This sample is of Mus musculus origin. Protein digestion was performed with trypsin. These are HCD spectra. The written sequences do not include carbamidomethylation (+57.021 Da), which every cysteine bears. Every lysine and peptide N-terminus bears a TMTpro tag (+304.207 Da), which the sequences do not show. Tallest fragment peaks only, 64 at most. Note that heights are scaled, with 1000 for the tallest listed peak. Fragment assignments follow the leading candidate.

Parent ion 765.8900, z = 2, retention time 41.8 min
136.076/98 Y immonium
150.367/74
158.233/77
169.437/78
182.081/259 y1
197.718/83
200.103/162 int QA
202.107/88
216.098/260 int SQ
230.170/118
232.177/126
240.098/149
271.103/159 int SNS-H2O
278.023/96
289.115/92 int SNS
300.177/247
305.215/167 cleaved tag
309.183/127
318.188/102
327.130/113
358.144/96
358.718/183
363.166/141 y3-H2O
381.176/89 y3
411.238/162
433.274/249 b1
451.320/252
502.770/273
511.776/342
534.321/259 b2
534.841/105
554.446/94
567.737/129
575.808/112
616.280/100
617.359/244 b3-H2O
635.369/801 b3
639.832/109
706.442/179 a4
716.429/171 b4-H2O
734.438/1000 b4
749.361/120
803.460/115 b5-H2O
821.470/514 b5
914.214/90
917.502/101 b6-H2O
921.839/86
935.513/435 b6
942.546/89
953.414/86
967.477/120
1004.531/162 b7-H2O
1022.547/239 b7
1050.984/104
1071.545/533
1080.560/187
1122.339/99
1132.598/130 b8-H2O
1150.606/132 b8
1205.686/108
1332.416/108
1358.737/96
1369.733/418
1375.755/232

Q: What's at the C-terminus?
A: Y (tyrosine).

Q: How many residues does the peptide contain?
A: Number of residues: 11.

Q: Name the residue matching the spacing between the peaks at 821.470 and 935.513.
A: With a residue mass of 114.043, asparagine (N) matches the gap of 114.043.

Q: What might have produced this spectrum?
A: QTTVSNSQQAY (99%)